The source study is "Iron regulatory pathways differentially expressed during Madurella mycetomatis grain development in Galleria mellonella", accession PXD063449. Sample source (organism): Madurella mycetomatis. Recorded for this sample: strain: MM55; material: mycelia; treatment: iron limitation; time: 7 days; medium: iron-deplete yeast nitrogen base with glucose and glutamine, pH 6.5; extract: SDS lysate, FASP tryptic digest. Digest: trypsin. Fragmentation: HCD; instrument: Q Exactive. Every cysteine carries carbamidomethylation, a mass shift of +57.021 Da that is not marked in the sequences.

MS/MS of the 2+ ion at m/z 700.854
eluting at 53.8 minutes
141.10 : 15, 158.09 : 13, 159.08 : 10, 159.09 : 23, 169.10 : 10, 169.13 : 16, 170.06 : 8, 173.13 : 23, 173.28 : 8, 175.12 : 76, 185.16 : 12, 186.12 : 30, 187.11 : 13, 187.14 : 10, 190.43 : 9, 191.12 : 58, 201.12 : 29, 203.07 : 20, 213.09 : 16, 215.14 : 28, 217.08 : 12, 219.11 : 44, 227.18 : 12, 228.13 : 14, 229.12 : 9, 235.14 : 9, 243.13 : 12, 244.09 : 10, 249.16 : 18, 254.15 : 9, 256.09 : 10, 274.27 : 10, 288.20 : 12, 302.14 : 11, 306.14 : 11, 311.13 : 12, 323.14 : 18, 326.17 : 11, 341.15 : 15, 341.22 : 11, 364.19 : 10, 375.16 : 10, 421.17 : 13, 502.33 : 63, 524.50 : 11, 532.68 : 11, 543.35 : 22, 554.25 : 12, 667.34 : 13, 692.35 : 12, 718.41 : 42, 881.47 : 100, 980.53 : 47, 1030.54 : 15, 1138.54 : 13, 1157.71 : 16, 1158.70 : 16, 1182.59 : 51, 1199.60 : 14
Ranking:
1. FASDVYTDTILR [0.99]
Elemental formula: C63H97N15O21
Explained intensity: 54%
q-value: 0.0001
Observed mass: 1399.693 Da
Residues the ladder does not order: F1-A2, T7-D8, T9-I10
Identified fragments: y1-NH3 at 158.09, internal-AS at 159.08, y1 at 175.12, internal-TI-CO at 187.14, a2 at 191.12, internal-SD at 203.07, internal-TI at 215.14, internal-TD at 217.08, b2 at 219.11, y2 at 288.20, internal-SDV at 302.14, b3 at 306.14, internal-VYT at 364.19, b4 at 421.17, y4 at 502.33, prec-NH3++ at 692.35, y6 at 718.41, y7 at 881.47, y8 at 980.53, y10 at 1182.59